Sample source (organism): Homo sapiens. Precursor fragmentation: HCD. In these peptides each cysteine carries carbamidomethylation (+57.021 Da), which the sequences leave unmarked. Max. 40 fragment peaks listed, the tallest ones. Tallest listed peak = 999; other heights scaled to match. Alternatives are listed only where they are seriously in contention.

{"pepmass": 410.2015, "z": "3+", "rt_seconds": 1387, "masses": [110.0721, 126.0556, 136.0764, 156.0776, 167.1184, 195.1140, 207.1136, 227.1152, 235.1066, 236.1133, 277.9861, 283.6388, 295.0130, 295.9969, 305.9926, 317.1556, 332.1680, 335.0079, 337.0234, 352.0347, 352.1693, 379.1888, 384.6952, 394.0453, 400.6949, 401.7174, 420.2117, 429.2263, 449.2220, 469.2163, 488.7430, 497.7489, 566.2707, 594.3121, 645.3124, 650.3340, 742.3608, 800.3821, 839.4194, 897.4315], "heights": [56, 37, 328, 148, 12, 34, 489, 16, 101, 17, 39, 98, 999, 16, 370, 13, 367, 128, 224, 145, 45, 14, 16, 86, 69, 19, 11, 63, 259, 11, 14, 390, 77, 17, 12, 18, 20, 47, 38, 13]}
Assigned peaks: y1 at 156.08, y2 at 227.12, y4 at 469.22, y5 at 566.27, y5++ at 283.64, y6++ at 352.17, y7 at 800.38, y7++ at 400.69, y8 at 897.43, y8++ at 449.22, y9++ at 497.75, b2 at 235.11, b6++ at 332.17, b6-H2O at 645.31, a2 at 207.11, internal-PP-CO at 167.12, internal-PP at 195.11, internal-PPPH at 429.23, Imm-H at 110.07, Imm-Y at 136.08
Best match: AYPPPHPNQAH
Confidence in the match: very strong
Other possibilities: none
Formula: C56H77N17O15
Precursor error: +3.4 ppm
Explained intensity: 54%
Protein: Coiled-coil domain-containing protein 120 (CCDC120, Q96HB5)
Location: 91-101
Protein's organism: Homo sapiens
Measured neutral mass: 1227.583 Da